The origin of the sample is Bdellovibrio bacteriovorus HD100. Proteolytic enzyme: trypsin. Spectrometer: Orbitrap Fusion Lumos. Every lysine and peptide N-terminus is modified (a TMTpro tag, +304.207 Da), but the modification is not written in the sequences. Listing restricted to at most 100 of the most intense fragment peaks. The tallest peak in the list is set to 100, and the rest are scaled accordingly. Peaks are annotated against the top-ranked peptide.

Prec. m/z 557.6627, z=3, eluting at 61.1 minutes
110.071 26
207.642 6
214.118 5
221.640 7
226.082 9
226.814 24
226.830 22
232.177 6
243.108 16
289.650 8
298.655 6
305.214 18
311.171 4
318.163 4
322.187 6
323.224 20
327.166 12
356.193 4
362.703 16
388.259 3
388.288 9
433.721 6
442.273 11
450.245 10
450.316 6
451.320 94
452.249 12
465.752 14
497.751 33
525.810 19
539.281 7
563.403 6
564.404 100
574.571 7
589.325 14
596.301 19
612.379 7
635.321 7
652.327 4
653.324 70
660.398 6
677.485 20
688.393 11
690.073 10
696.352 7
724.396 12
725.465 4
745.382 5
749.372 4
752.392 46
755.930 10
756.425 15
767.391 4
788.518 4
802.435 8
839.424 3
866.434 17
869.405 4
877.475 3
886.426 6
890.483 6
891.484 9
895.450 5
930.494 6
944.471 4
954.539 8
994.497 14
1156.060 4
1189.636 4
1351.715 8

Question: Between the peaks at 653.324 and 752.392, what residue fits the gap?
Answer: That is a gap of 99.068, so it matches valine (V) (residue mass 99.068).

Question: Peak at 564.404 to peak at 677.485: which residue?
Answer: The difference is 113.081, which corresponds to leucine or isoleucine (L/I), residue mass 113.084.

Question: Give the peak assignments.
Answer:
y2: 564.40
y1: 451.32
b4: 653.32
b5: 752.39
y3: 677.49
b3: 596.30
cleaved tag: 305.21
b6: 866.43
internal-NQ: 243.11
b4-CH4SO: 589.33
b7: 994.50
a5: 724.40
b1: 452.25
b5-CH4SO: 688.39
b6-CH4SO: 802.44
b2: 539.28
b7-CH4SO: 930.49
internal-VN: 214.12
y4-NH3: 788.52
internal-NQL: 356.19

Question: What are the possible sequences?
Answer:
* M(ox)SGGVNQLLK, 99%

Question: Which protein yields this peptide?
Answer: Dihydrolipoyl dehydrogenase (pdhD, Q6MPR7), residues 95 to 104.

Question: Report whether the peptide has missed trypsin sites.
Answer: Missed cleavages: none.

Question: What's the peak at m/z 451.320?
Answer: It is y1 at m/z 451.320: the last residue (K), charge 1+.